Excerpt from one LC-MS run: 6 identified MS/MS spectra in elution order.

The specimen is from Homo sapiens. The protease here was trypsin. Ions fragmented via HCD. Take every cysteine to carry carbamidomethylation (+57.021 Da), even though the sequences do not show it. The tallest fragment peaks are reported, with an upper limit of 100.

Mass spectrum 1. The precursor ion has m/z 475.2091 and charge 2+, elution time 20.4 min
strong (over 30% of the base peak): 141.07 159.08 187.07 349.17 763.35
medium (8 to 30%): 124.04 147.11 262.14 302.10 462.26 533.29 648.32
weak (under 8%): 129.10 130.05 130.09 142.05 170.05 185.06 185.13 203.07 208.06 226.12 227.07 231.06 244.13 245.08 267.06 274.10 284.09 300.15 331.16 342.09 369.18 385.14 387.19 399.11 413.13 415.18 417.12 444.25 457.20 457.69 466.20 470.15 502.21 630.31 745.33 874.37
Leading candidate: GEDDALSDK
Chance of being right: 99%
Calculated monoisotopic mass: 948.4036 Da; Share of listed intensity explained: 85%; Residues the ladder does not order: G1-E2
Peak annotations:
mz,ion
129.10,y1-H2O
130.09,y1-NH3
147.11,y1
159.08,a2
185.06,int(SD-H2O)
185.13,int(AL)
187.07,b2
203.07,int(SD)
227.07,int(ED-H2O)
231.06,int(DD)
244.13,y2-H2O
245.08,int(ED)
262.14,y2
274.10,a3
284.09,b3-H2O
300.15,int(DAL)
302.10,b3
331.16,y3-H2O
349.17,y3
387.19,int(DALS)
399.11,b4-H2O
415.18,int(DDAL)
417.12,b4
444.25,y4-H2O
462.26,y4
466.20,precursor-H2O^2
470.15,b5-H2O
533.29,y5
630.31,y6-H2O
648.32,y6
745.33,y7-H2O
763.35,y7
874.37,y8-H2O

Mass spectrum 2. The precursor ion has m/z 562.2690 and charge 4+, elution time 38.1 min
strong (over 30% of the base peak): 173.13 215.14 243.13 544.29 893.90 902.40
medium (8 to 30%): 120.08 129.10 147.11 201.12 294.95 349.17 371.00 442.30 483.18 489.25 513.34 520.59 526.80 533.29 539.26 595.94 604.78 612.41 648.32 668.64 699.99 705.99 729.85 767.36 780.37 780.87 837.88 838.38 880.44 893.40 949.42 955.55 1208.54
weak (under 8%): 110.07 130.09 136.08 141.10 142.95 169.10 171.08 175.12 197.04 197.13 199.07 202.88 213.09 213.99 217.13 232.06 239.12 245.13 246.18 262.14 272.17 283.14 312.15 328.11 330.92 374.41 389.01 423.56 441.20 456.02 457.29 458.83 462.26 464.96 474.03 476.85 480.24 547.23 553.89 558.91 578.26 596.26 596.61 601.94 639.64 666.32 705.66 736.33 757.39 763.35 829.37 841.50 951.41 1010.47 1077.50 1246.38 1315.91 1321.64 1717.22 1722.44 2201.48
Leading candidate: LESLEDTHIMKGEDDALSDK
Chance of being right: 99%
Calculated monoisotopic mass: 2245.0420 Da; Share of listed intensity explained: 59%; Residues the ladder does not order: L1-E2, G12-E13
Peak annotations:
mz,ion
110.07,Imm-H
129.10,y1-H2O
130.09,y1-NH3
147.11,y1
173.13,int(SL-CO)
201.12,int(SL)
215.14,a2
239.12,int(TH)
243.13,b2
262.14,y2
312.15,b3-H2O
349.17,y3
462.26,y4
483.18,int(EDTH)
520.59,y14^3
533.29,y5
539.26,y10^2
596.26,y11-NH3^2
601.94,y16^3
604.78,y11^2
639.64,y17^3
648.32,y6
668.64,y18^3
729.85,y13^2
763.35,y7
780.37,y14^2
780.87,y14^2+i
829.37,y15-NH3^2
837.88,y15^2
838.38,y15^2+i
893.40,y16-H2O^2
893.90,y16-NH3^2
902.40,y16^2
949.42,y9
1077.50,y10
1208.54,y11
1321.64,y12

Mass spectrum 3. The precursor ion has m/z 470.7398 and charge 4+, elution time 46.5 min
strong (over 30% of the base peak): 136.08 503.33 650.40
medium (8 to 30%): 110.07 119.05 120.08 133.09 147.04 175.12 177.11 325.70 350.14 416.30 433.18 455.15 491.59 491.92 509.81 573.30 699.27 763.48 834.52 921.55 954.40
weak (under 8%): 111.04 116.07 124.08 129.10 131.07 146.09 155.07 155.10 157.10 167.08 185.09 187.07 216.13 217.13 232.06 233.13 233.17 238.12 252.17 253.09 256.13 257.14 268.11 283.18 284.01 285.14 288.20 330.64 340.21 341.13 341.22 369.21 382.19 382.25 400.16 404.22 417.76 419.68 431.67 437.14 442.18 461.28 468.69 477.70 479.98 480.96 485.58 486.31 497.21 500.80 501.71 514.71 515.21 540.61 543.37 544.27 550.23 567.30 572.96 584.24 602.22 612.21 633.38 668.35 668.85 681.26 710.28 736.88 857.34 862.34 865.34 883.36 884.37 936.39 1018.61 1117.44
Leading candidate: YPFHDSDPSALFSKIR
Chance of being right: 99%
Calculated monoisotopic mass: 1878.9264 Da; Share of listed intensity explained: 74%; Residues the ladder does not order: S6-D7
Peak annotations:
mz,ion
110.07,Imm-H
120.08,Imm-F
136.08,Imm-Y
157.10,int(PS-CO)
167.08,int(PS-H2O)
175.12,y1
185.09,int(PS)
216.13,int(SK)
233.13,a2
238.12,int(PSA-H2O)
252.17,y4^2
253.09,int(HD)
256.13,int(PSA)
257.14,int(FH-CO)
285.14,int(FH)
288.20,y2
325.70,y5^2
330.64,b5^2
340.21,y9^3
369.21,int(PSAL)
382.19,int(PFH)
382.25,y6^2
416.30,y3
417.76,y7^2
431.67,b7^2
455.15,int(HDSD)
461.28,y8^2
486.31,y4-NH3
491.59,y13^3
491.92,y13^3+i
497.21,int(PFHD)
500.80,y9-H2O^2
503.33,y4
509.81,y9^2
514.71,b9-H2O^2
515.21,b9-H2O^2+i
540.61,y14^3
550.23,b10-H2O^2
572.96,y15^3
573.30,y15^3+i
633.38,y5-NH3
650.40,y5
668.35,y12^2
668.85,y12^2+i
699.27,int(PFHDSD)
736.88,y13^2
763.48,y6
834.52,y7
862.34,b7
921.55,y8
1018.61,y9

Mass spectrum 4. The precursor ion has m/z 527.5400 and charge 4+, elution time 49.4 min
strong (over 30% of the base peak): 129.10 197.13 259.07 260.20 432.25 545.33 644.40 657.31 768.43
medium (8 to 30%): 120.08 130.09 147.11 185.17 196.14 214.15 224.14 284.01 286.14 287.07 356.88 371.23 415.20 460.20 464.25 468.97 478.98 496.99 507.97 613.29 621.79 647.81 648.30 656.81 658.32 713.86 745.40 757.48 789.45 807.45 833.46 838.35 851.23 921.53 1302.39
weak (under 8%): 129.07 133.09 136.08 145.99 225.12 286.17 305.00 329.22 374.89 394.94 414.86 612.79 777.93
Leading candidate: [Carbamyl]-KSPITRSEMVKYVIGDLK
Chance of being right: 90%
Calculated monoisotopic mass: 2106.1507 Da; Share of listed intensity explained: 34%; Residues the ladder does not order: K1-Y12, G15-D16
Peak annotations:
mz,ion
129.10,y1-H2O
130.09,y1-NH3
136.08,Imm-Y
147.11,y1
260.20,y2
286.14,int(IGD)
432.25,y4
545.33,y5
644.40,y6
789.45,y7-H2O

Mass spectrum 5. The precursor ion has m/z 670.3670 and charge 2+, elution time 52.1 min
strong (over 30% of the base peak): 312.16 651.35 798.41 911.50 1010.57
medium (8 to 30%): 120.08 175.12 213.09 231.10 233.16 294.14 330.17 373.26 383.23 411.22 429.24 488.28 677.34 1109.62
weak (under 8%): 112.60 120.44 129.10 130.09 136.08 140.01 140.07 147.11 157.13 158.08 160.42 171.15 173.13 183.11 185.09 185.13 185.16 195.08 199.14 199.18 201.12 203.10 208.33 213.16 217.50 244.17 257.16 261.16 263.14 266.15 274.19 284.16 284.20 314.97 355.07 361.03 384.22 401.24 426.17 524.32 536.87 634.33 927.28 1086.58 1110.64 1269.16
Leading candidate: ETVVIFYDVVR
Chance of being right: 99%
Calculated monoisotopic mass: 1338.7184 Da; Share of listed intensity explained: 80%; Residues the ladder does not order: E1-T2
Peak annotations:
mz,ion
120.08,Imm-F
136.08,Imm-Y
171.15,int(VV-CO)
173.13,int(TV-CO)
175.12,y1
183.11,int(TV-H2O)
185.16,int(VI-CO)
199.14,int(VV)
201.12,int(TV)
203.10,a2
213.09,b2-H2O
213.16,int(VI)
231.10,b2
233.16,int(IF-CO)
257.16,y2-NH3
261.16,int(IF)
274.19,y2
312.16,b3-H2O
330.17,b3
373.26,y3
401.24,a4
411.22,b4-H2O
426.17,int(FYD)
429.24,b4
488.28,y4
651.35,y5
798.41,y6
911.50,y7
1010.57,y8

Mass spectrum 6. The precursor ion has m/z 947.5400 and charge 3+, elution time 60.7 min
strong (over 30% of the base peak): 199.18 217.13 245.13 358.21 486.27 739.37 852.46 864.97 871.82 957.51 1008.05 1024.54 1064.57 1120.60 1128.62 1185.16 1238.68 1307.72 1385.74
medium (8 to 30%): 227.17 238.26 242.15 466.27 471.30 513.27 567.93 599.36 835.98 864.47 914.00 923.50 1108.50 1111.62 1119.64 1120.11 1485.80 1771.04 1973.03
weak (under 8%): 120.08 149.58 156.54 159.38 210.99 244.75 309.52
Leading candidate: LIPFIQLTSVGVSVFTLTALSADRYK with an M+1 precursor
Chance of being right: 90%
Calculated monoisotopic mass: 2838.5895 Da; Share of listed intensity explained: 87%; Residues the ladder does not order: P3-F4, G11-V14, T16-L17, S21-D23, R24-K26
Peak annotations:
mz,ion
120.08,Imm-F
199.18,a2
217.13,int(PF-CO)
227.17,b2
242.15,int(IQ)
245.13,int(PF)
358.21,int(IPF)
466.27,y3
471.30,b4
486.27,int(PFIQ)
599.36,int(PFIQL)
739.37,y6
852.46,y7
864.47,y16^2
864.97,y16^2+i
871.82,y24^3
914.00,y17^2
923.50,y8
957.51,y18^2
1008.05,y19^2
1024.54,y9
1064.57,y20^2
1119.64,y10-H2O
1120.11,y21-NH3^2
1120.60,y10-NH3
1128.62,y21^2
1185.16,y22^2
1238.68,y11
1385.74,y12